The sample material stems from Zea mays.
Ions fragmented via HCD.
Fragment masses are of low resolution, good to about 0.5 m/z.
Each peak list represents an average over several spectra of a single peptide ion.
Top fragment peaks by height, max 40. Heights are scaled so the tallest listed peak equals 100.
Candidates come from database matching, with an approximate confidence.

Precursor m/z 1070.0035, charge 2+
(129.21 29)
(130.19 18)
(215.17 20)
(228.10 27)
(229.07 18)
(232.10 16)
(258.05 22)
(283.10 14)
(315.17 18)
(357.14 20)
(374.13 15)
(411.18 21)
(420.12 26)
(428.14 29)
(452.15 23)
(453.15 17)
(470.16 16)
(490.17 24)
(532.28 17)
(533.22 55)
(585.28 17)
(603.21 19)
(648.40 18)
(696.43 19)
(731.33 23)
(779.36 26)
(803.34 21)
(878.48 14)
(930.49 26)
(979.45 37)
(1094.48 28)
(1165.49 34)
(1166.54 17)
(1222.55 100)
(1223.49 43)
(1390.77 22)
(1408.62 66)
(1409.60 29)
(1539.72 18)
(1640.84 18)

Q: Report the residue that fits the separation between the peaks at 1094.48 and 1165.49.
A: The peaks are 71.01 apart, matching alanine (A) with residue mass 71.04.

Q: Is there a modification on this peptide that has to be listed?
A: No modification to report.

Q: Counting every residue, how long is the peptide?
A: 19 amino acid residues.

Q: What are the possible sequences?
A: LQWATMWGADTVMDLSTGR
Conf.: 0.99

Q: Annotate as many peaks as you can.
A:
1222.55	y12
1408.62	y13
533.22	y5
1223.49	y12 iso1
979.45	y9
1165.49	y11
428.14	b3
1409.60	y13 iso1
1094.48	y10
420.12	y4
779.36	y7
490.17	y9^2
731.33	b6
411.18	b3-17
215.17	y2-17
315.17	y3-18
1539.72	y14
648.40	y6
1640.84	y15
1166.54	y11 iso1
232.10	y2
878.48	y8

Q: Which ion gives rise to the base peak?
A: m/z 1222.55 is labelled y12, which refers to the last 12 residues (GADTVMDLSTGR), charge 1+.

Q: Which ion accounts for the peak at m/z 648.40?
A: The peak at m/z 648.40 belongs to y6, i.e. the last 6 residues (DLSTGR), charge 1+.

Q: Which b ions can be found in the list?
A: b3 and b6.

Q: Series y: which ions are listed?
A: y2, y4, y5, y6, y7, y8, y9, y10, y11, y12, y13, y14 and y15.